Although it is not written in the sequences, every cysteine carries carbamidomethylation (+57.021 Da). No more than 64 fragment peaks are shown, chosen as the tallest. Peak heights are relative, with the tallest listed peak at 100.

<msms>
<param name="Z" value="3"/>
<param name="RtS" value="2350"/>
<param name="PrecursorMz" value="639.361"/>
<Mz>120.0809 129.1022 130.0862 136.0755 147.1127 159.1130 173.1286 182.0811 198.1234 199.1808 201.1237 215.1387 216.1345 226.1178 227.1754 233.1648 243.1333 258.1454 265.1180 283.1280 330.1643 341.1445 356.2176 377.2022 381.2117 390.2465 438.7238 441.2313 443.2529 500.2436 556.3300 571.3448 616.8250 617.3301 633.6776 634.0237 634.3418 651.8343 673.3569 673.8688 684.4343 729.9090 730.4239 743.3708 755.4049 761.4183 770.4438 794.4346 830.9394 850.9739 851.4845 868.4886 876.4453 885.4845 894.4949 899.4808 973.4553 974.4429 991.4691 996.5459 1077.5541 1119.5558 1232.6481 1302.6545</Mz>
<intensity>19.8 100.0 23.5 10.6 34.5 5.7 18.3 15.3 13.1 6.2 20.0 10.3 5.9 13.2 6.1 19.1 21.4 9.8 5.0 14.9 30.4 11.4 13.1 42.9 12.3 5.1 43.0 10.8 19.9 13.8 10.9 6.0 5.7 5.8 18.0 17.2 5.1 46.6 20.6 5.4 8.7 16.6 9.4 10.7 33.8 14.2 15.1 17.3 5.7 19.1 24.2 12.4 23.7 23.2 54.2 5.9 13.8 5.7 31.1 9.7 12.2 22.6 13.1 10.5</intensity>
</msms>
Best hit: KSLEILLKDDRLDTEK
Confidence: confident
Next best: -
Mods: none
Molecular formula: C83H146N22O29
Calculated mass: 1915.0626 Da
Explained intensity: 68%
Backbone bonds with an ion: 12 of 15
Species: Homo sapiens
Observed mass: 1915.061 Da
Residues whose order the peaks leave open: R11-D13, T14-E15
Peaks accounted for: 129.1022 y1-H2O, 130.0862 y1-NH3, 147.1127 y1, 173.1286 internal SL-CO, 198.1234 b2-H2O, 199.1808 internal IL-CO, 201.1237 internal SL, 215.1387 internal LE-CO, 216.1345 b2, 227.1754 internal IL, 243.1333 internal LE, 258.1454 y2-H2O, 330.1643 internal SLE, 356.2176 internal LEI, 377.2022 y3, 381.2117 y6²⁺, 438.7238 y7²⁺, 441.2313 b4-NH3, 443.2529 internal SLEI, 500.2436 internal DDRL, 571.3448 b5, 616.8250 y10²⁺, 617.3301 y10²⁺ 13C, 633.6776 prec-NH3³⁺, 684.4343 b6, 729.9090 y12²⁺, 761.4183 y6, 770.4438 b13²⁺, 794.4346 y13²⁺, 850.9739 y14²⁺, 876.4453 y7, 885.4845 b15²⁺, 894.4949 y15²⁺, 973.4553 y8-H2O, 974.4429 y8-NH3, 991.4691 y8, 1119.5558 y9, 1232.6481 y10

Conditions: Sample: Homo sapiens. The peptides result from digestion with trypsin. The method of fragmentation was HCD.